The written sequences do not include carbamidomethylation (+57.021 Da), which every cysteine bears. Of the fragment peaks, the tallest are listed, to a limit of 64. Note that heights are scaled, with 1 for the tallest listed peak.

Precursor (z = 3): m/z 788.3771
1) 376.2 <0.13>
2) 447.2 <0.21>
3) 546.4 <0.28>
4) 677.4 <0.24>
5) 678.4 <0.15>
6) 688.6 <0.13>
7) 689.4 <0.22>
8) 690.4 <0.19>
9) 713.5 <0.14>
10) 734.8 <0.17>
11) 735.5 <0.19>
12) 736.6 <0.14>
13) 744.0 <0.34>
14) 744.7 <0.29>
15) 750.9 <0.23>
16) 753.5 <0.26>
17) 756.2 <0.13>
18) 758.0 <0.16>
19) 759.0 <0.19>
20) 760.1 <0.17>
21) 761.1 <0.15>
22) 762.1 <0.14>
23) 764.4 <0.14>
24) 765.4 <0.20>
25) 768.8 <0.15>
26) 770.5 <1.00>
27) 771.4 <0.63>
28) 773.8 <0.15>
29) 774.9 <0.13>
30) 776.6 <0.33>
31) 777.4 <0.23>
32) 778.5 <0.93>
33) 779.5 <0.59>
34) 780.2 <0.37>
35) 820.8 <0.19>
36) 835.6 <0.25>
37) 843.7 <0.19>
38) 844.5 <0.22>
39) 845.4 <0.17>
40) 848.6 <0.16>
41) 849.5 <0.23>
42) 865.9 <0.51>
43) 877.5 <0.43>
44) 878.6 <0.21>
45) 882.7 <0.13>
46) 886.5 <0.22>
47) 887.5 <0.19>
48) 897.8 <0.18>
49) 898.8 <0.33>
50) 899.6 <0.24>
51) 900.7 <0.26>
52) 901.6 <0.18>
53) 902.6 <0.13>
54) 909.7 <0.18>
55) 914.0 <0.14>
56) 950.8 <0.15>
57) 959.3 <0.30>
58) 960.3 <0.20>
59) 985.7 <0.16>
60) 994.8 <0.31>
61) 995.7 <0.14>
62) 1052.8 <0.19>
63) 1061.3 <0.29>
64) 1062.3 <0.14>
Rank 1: IEDELDKWIESQVTMVADNK (confidence 90%)
PTMs: none | Chemical formula: C102H163N25O37S | Calculated monoisotopic mass: 2362.1362 Da | Error: -11.3 ppm | Cleavages seen: 8 of 19 | From protein: SERRATE/Ars2 C-terminal domain-containing protein (CHLRE_13g575900v5, A0A2K3D001) | Location: 451-470 | Order taken from the database: I1-E2, D3-L5, D6-Q12, D18-K20
Explained peaks:
m/z 376.2: y3
m/z 447.2: y4
m/z 546.4: y5
m/z 677.4: y6
m/z 744.0: b12²⁺
m/z 778.5: y7
m/z 779.5: y7 isotope
m/z 877.5: y8
m/z 878.6: y8 isotope
m/z 882.7: y15²⁺
m/z 909.7: b15²⁺
m/z 959.3: b16²⁺
m/z 994.8: b17²⁺
m/z 1061.3: y18²⁺

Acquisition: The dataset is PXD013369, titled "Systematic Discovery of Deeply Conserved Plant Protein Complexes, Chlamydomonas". This sample is of Chlamydomonas reinhardtii origin. The sample: run type: fraction series; strain: UTEX 2337 (cell wall-less); material: whole cells; extract: nuclear extract (CelLytic PN kit); method: size exclusion fractionation (BioSep-SEC-s4000), Orbitrap Fusion; fraction: 34. Enzyme used for proteolysis: trypsin. Expect fragment mass errors of up to 0.5 m/z.